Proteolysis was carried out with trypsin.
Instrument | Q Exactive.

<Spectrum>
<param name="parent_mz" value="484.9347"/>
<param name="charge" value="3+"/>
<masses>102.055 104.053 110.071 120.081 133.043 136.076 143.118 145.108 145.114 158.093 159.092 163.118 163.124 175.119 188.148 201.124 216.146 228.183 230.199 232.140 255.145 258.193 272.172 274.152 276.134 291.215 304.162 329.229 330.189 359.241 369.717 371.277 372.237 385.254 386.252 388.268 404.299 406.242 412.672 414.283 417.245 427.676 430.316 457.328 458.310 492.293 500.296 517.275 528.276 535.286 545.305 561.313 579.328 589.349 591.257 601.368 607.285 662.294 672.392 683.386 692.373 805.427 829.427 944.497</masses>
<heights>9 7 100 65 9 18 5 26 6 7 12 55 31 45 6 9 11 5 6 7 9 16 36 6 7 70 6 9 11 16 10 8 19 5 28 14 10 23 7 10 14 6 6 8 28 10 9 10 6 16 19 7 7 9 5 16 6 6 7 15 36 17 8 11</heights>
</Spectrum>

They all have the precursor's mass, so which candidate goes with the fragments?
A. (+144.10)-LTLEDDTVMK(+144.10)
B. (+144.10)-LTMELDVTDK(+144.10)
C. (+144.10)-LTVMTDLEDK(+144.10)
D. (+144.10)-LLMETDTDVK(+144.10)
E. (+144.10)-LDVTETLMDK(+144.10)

C fits best. The number of matched b and y ions is 4 for A, 4 for B, 8 for C, 3 for D and 3 for E.

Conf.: 0.99
Interpreted peaks: 102.055 immonium E | 104.053 immonium M | 145.108 tag ion | 230.199 a1 | 258.193 b1 | 291.215 y1 | 359.241 b2 | 406.242 y2 | 430.316 a3 | 458.310 b3 | 517.275 y3-H2O | 535.286 y3 | 589.349 b4 | 672.392 b5-H2O | 805.427 b6